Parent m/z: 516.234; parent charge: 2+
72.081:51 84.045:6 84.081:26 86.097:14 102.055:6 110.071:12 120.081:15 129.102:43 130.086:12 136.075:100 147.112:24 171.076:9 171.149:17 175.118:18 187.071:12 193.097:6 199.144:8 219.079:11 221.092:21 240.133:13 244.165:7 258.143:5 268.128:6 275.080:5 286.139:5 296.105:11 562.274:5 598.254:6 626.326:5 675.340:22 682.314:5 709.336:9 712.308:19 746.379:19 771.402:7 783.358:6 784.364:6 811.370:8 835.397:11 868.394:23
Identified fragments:
147.112,y1 +K
598.254,y4 +C[Carbamidomethyl]YQ
712.308,y5 +N
811.370,y6 +V
868.394,y7 +G
221.092,b2 +YG
129.102,y1-H2O
130.086,y1-NH3
258.143,y2-NH3
193.097,a2
275.080,internal NC[Carbamidomethyl]
72.081,imm(V)
84.045,imm(Q-NH3)
84.081,imm(K-NH3)
136.075,imm(Y)
Assignment: YGVNC[Carbamidomethyl]YQK [confident]
Theoretical neutral mass: 1030.4542 Da
Bonds covered: 5 of 7
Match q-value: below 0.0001
Observed mass: 1030.453 Da
Order taken from the database: C5-Q7

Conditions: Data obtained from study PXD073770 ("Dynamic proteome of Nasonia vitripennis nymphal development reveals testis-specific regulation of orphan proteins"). Species sampled: Nasonia vitripennis. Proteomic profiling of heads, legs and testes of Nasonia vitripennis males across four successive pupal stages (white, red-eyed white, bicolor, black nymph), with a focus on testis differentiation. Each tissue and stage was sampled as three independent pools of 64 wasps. The protein sample was treated with trypsin for digestion. Run on Q Exactive HF.